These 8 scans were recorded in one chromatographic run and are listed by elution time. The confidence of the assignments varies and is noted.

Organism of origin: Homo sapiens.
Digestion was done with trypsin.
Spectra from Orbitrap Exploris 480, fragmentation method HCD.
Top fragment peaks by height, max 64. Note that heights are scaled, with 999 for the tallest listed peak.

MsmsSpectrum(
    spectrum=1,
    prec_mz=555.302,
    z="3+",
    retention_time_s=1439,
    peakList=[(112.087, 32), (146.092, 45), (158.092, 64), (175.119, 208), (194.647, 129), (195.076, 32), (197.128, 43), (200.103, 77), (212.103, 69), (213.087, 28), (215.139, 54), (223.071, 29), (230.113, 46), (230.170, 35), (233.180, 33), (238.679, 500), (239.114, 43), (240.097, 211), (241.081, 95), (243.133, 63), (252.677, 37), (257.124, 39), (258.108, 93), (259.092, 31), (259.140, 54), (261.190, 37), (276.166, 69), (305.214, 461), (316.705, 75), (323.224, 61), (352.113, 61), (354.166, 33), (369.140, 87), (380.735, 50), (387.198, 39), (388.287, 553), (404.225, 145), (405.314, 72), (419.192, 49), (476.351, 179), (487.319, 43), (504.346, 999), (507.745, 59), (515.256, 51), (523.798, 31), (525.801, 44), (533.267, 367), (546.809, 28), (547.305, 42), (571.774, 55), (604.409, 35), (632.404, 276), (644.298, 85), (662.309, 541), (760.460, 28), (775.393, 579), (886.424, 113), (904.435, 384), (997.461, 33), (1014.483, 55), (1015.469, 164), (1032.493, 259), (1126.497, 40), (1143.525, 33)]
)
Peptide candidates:
1. K(tmtpro)AQQELEEQTR (90%)
2. (tmtpro)-KAQQELEEQTR (10%)
Explained peaks (best match):
- b2, 504.346
- y6, 775.393
- y5, 662.309
- intact tag, 305.214
- y7, 904.435
- y4, 533.267
- b3, 632.404
- y8, 1032.493
- QE-18 internal, 240.097
- y1, 175.119
- a2, 476.351
- y8-17, 1015.469
- y3, 404.225
- y7-18, 886.424
- EE-18 internal, 241.081
- QE internal, 258.108
- y5-18, 644.298
- AQ internal, 200.103
- b3(2+), 316.705
- a1, 405.314
- QT-18 internal, 212.103
- y2, 276.166
- y1-17, 158.092
- EL internal, 243.133
- y8-18(2+), 507.745
- y9-18(2+), 571.774
- y8-18, 1014.483
- EL-28 internal, 215.139
- y2-17, 259.140
- y4-18, 515.256
- b4(2+), 380.735
- QT internal, 230.113
- b2-17, 487.319
- QQ internal, 257.124
- y3-17, 387.198
- b2(2+), 252.677
- a3, 604.409
- y9-17, 1143.525
- imm. R-17, 112.087
- EE internal, 259.092
- b4, 760.460

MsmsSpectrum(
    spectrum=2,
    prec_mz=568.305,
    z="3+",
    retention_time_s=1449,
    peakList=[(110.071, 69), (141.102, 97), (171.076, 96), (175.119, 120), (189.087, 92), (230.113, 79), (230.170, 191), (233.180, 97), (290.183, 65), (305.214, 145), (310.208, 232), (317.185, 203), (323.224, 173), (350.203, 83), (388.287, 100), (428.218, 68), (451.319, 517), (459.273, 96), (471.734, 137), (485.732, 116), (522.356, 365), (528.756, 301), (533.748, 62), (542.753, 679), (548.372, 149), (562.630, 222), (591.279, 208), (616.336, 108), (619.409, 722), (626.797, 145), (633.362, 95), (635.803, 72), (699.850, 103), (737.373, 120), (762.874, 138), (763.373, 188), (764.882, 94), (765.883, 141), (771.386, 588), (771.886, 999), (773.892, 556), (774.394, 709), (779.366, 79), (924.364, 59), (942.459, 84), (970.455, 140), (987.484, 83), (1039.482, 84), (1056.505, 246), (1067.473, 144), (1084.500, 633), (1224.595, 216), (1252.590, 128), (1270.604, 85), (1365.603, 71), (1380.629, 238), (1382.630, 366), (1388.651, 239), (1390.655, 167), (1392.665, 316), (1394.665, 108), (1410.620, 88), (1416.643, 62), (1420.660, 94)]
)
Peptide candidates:
1. (tmtpro)-RGDM(diox)SSNPAK(tmtpro) (90%)
Explained peaks:
- y3, 619.409
- b7(2+), 542.753
- b7, 1084.500
- y1, 451.319
- y2, 522.356
- a7, 1056.505
- y3(2+), 310.208
- parent-17(3+), 562.630
- a9, 1224.595
- b8(2+), 591.279
- b3(2+), 317.185
- intact tag, 305.214
- b9(2+), 626.797
- b7-17, 1067.473
- b6, 970.455
- b9, 1252.590
- b6(2+), 485.732
- b3-17, 616.336
- b3, 633.362
- a6, 942.459
- b4-17, 779.366
- b7-18(2+), 533.748

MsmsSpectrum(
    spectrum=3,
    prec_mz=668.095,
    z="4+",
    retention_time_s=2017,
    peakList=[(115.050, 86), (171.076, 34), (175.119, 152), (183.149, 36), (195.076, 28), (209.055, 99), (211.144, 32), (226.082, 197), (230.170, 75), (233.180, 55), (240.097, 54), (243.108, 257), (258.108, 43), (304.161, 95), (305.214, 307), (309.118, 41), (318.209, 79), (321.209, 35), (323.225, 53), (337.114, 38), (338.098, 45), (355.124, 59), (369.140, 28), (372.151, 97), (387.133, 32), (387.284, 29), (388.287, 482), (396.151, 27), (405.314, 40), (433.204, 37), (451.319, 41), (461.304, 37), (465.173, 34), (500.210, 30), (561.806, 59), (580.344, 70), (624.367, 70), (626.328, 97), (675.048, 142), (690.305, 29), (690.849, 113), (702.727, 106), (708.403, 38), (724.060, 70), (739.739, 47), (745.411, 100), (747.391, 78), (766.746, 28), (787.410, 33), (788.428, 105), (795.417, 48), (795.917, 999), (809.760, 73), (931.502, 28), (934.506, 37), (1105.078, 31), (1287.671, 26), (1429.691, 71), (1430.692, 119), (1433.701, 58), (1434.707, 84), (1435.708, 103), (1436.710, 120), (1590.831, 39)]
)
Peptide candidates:
1. NQEQM(ox)K(tmtpro)PLEEK(tmtpro)QEEER (99%)
Explained peaks:
- y10(2+), 795.917
- intact tag, 305.214
- b2, 243.108
- b2-17, 226.082
- y1, 175.119
- y11(3+), 675.048
- y8(2+), 690.849
- y7(2+), 626.328
- b3, 372.151
- y2, 304.161
- y9(2+), 747.391
- y14(3+), 809.760
- y12(3+), 724.060
- M(ox)K(tmtpro) internal, 580.344
- y6(2+), 561.806
- b3-17, 355.124
- QE-18 internal, 240.097
- QE internal, 258.108
- y10, 1590.831
- QM(ox)K(tmtpro) internal, 708.403
- y3, 433.204
- PL-28 internal, 183.149
- y10-17(2+), 787.410
- PL internal, 211.144
- b4, 500.210
- y5, 690.305
- y13(3+), 766.746

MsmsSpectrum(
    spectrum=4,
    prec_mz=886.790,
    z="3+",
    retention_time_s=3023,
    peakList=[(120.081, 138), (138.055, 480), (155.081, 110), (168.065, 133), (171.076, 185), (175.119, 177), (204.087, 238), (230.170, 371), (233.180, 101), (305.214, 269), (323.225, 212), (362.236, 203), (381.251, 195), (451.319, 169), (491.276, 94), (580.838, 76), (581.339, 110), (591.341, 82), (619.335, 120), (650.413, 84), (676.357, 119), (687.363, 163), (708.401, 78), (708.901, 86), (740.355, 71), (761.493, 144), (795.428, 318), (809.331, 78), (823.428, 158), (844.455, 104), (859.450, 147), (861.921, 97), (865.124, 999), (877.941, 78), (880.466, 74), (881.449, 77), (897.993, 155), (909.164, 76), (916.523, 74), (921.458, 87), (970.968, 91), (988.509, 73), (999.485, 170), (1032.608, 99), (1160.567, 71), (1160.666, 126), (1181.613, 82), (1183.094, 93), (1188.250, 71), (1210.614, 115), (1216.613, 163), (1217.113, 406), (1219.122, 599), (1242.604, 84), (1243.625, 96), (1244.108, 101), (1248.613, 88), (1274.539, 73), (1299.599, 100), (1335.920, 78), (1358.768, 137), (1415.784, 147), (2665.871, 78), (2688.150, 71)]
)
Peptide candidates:
1. (tmtpro)-GEQGFM(ox)GNTGPTGAVGDRGPK(tmtpro) picked at isotope +1 (99%)
Explained peaks:
- parent-64(3+), 865.124
- a5, 795.428
- intact tag, 305.214
- b1, 362.236
- y4(2+), 381.251
- y1, 451.319
- b5, 823.428
- y12, 1415.784
- y4, 761.493
- imm. F, 120.081
- y11, 1358.768
- y9, 1160.666
- b3, 619.335
- b4, 676.357
- y9(2+) 13C, 581.339
- y15(2+), 844.455
- b10, 1299.599
- y7, 1032.608
- b2, 491.276
- y12(2+) 13C, 708.901
- a3, 591.341
- y12(2+), 708.401
- y9(2+), 580.838
- y6-17, 916.523

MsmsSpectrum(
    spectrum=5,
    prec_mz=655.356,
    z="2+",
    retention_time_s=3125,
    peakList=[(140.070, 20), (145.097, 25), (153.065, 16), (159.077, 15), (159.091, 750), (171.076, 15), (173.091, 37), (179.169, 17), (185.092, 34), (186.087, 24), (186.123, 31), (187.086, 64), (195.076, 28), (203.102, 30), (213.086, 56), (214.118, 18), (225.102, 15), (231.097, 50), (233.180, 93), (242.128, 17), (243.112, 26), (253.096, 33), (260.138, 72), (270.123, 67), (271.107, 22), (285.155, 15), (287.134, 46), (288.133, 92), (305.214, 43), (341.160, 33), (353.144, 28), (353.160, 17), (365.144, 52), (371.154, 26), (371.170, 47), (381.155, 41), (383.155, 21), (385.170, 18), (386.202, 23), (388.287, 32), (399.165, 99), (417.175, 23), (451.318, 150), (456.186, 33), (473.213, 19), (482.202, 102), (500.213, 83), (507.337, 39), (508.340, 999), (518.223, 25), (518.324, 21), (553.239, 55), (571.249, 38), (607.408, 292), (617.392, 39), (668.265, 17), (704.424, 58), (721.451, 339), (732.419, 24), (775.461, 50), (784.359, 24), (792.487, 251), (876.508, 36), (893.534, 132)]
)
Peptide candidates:
1. ETWTANVGK(tmtpro) (99%)
Explained peaks:
- y2, 508.340
- imm. W, 159.091
- y4, 721.451
- y3, 607.408
- y5, 792.487
- y1, 451.318
- y6, 893.534
- b3-18, 399.165
- TW internal, 288.133
- b4-18, 500.213
- TW-28 internal, 260.138
- TW-18 internal, 270.123
- y4-17, 704.424
- b2-18, 213.086
- b2, 231.097
- y5-17, 775.461
- TAN internal, 287.134
- intact tag, 305.214
- b5-18, 571.249
- TA internal, 173.091
- y6-17, 876.508
- NV-28 internal, 186.123
- a2, 203.102
- TA-28 internal, 145.097
- b4, 518.223
- AN internal, 186.087
- b7-18, 784.359
- b3, 417.175
- TANV internal, 386.202
- WTAN internal, 473.213
- NV internal, 214.118
- ANV internal, 285.155

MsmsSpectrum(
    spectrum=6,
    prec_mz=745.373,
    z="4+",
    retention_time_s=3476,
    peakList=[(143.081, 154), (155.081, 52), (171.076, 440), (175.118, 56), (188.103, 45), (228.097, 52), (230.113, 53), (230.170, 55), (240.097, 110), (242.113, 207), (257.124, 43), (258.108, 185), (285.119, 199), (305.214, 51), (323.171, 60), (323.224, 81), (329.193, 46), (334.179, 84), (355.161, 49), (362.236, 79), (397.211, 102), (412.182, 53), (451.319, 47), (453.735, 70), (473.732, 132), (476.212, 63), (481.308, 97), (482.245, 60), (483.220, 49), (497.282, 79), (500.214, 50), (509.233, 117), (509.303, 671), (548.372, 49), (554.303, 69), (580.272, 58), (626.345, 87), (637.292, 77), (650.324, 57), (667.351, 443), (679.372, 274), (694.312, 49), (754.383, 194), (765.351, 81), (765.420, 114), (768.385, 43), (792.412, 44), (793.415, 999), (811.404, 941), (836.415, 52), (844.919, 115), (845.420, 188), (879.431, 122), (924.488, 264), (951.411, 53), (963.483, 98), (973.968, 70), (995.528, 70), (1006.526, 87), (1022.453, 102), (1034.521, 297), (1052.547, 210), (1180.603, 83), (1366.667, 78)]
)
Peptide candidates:
1. (tmtpro)-GFP(ox)GNP(ox)GAP(ox)GSPGPAGQQGAIGSP(ox)GPAGPR (35%)
2. (tmtpro)-GFP(ox)GNP(ox)GAPGSP(ox)GPAGQQGAIGSP(ox)GPAGPR (35%)
3. something unlisted (30%)
Explained peaks (best match):
- b5, 793.415
- y9, 811.404
- b2, 509.303
- y7, 667.351
- P(ox)G internal, 171.076
- b8, 1034.521
- b4, 679.372
- y10, 924.488
- y12, 1052.547
- P(ox)GA internal, 242.113
- P(ox)GN internal, 285.119
- y8, 754.383
- P(ox)GS internal, 258.108
- P(ox)G-28 internal, 143.081
- y20-17(2+), 879.431
- P(ox)GSPGP internal, 509.233
- a5, 765.420
- P(ox)GS-18 internal, 240.097
- b7, 963.483
- a2, 481.308
- a8, 1006.526
- y7(2+), 334.179
- y13, 1180.603
- y5, 497.282
- b1, 362.236
- y11, 995.528
- y6, 554.303
- PGPA internal, 323.171
- y7-17, 650.324
- y1, 175.118
- P(ox)GAP(ox)G internal, 412.182
- PG internal, 155.081
- NP(ox) internal, 228.097
- intact tag, 305.214
- P(ox)GAP(ox) internal, 355.161
- y3, 329.193
- QQ internal, 257.124

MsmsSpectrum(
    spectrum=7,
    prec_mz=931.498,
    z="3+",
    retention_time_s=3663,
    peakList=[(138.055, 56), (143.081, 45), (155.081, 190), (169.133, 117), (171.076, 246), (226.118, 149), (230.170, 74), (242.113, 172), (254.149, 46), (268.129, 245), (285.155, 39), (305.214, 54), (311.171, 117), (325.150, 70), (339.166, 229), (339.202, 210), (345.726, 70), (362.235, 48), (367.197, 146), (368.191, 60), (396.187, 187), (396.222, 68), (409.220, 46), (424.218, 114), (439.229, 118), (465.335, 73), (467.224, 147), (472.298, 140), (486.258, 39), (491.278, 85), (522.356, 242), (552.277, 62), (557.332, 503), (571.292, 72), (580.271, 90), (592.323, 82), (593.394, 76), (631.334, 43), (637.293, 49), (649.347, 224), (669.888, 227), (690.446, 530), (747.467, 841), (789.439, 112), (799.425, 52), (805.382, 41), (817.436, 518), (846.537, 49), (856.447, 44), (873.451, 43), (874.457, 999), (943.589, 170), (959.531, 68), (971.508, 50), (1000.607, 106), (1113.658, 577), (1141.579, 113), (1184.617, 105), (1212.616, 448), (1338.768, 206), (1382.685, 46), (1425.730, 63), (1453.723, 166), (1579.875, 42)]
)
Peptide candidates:
1. (tmtpro)-GETGPAGRPGEVGPP(ox)GPPGPAGEK(tmtpro) (25%)
2. (tmtpro)-GETGPAGRP(ox)GEVGPPGPPGPAGEK(tmtpro) (10%)
3. something unlisted (65%)
Explained peaks (best match):
- b7, 874.457
- b6, 817.436
- GPP(ox) internal, 268.129
- b4, 649.347
- GPA internal, 226.118
- VGPP(ox) internal, 367.197
- a6, 789.439
- b2, 491.278
- b3, 592.323
- GPP(ox)G internal, 325.150
- intact tag, 305.214
- b6-18, 799.425
- b1, 362.235
- VGP internal, 254.149
- b7-18, 856.447
- b4-18, 631.334
- y16-17(2+), 873.451

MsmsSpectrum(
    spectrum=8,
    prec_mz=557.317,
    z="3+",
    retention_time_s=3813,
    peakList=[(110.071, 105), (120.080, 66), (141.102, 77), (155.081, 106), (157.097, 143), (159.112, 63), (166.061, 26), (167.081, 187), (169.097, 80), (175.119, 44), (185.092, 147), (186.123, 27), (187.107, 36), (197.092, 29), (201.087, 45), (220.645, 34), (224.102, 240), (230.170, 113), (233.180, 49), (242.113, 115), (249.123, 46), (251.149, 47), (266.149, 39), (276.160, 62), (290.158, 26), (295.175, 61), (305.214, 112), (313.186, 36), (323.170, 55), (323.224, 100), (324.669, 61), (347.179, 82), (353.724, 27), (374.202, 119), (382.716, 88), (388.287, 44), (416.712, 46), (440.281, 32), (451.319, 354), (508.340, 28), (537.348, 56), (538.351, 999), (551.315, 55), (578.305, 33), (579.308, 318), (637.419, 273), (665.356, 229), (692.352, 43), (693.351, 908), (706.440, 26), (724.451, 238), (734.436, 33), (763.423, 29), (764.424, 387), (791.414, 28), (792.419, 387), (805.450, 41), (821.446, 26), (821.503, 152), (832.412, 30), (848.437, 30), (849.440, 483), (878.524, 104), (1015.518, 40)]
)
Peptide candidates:
1. (tmtpro)-Q(-nh3)YNVGPSVSK(tmtpro) (70%)
2. something unlisted (30%)
Explained peaks:
- y2, 538.351
- b3, 693.351
- b5, 849.440
- a4, 764.424
- b4, 792.419
- y1, 451.319
- b2, 579.308
- y3, 637.419
- GPS-18 internal, 224.102
- y4, 724.451
- a3, 665.356
- PS-18 internal, 167.081
- y5, 821.503
- PS internal, 185.092
- VG internal, 157.097
- GPS internal, 242.113
- intact tag, 305.214
- GP internal, 155.081
- y6, 878.524
- SV-18 internal, 169.097
- SV-28 internal, 159.112
- parent-18(3+), 551.315
- b7-18, 1015.518
- SV internal, 187.107
- b5-17, 832.412
- y4-18(2+), 353.724
- y4-18, 706.440
- a5, 821.446